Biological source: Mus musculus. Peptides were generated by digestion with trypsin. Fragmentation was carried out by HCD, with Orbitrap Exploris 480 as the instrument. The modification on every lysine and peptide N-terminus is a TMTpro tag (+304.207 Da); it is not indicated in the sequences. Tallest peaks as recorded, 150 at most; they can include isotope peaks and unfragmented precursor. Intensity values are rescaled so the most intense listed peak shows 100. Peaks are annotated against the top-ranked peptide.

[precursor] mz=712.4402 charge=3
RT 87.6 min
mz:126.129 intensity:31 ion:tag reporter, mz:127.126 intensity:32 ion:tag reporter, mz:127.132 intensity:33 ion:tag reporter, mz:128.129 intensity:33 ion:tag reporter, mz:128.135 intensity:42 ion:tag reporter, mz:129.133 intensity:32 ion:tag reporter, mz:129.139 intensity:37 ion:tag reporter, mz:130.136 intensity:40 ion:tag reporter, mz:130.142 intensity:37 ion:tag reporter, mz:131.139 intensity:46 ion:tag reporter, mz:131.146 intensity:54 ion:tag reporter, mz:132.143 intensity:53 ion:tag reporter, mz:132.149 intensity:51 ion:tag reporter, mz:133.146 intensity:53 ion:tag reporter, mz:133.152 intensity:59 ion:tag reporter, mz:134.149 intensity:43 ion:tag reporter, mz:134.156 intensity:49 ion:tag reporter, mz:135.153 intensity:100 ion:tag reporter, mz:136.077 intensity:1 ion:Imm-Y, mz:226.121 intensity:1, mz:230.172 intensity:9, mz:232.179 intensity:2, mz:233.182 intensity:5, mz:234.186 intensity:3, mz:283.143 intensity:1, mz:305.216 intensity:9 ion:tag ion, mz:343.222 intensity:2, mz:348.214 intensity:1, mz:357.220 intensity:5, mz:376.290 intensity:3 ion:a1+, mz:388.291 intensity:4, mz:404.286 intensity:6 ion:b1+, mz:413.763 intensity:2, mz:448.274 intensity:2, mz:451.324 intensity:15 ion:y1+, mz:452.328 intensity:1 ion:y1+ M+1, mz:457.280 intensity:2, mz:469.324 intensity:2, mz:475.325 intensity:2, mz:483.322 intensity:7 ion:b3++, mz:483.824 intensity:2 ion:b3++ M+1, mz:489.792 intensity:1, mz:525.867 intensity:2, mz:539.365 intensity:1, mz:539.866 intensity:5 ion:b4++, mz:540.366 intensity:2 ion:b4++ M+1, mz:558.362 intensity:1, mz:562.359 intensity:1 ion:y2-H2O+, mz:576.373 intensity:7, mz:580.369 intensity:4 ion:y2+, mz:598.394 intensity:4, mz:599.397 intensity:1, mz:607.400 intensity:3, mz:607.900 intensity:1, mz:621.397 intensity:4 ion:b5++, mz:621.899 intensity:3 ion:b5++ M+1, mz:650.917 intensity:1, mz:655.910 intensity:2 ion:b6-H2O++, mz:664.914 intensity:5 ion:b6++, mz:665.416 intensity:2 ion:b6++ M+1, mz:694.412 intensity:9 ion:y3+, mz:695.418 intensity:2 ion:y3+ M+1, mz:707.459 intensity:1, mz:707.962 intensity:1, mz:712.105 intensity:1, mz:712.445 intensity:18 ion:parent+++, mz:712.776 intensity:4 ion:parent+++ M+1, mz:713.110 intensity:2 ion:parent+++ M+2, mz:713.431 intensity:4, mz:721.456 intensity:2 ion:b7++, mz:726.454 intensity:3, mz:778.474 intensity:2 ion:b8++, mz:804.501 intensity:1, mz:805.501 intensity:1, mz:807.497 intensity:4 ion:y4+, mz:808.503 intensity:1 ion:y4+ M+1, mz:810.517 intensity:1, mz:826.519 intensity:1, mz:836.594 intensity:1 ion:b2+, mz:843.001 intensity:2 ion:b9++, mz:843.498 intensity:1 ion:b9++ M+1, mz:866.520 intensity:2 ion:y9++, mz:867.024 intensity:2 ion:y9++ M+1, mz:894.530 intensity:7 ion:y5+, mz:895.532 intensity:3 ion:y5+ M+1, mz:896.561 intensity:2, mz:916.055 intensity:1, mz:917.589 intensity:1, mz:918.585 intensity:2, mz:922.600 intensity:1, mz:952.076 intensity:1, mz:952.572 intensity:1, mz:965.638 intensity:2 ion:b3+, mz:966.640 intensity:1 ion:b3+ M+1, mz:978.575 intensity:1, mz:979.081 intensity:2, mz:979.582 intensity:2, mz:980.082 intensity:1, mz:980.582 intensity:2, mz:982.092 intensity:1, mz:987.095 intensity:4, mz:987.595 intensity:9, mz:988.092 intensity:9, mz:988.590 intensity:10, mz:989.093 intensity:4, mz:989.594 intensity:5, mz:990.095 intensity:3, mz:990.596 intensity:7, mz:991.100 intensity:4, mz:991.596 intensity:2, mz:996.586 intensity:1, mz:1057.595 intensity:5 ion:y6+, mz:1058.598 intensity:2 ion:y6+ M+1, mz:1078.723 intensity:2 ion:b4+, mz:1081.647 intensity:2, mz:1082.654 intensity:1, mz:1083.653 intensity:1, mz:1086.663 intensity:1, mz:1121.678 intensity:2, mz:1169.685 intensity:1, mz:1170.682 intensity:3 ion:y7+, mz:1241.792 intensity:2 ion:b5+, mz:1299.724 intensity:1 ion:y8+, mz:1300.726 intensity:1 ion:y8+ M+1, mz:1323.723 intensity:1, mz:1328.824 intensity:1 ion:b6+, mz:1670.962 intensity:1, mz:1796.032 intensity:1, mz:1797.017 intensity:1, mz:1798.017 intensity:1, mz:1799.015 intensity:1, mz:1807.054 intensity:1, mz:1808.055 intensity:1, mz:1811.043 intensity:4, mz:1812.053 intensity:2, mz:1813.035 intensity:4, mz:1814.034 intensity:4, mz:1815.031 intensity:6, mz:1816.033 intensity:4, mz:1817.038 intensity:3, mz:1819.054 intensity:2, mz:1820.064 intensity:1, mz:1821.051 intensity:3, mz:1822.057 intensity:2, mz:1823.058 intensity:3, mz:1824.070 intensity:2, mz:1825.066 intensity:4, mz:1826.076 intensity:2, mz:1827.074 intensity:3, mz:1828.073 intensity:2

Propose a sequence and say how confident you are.
1. VKELYSLNEK, probability 99%

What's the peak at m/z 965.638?
m/z 965.638 is identified as b3+, representing the first 3 residues (VKE), charge 1+.

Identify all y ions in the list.
y1, y2, y3, y4, y5, y6, y7, y8 and y9.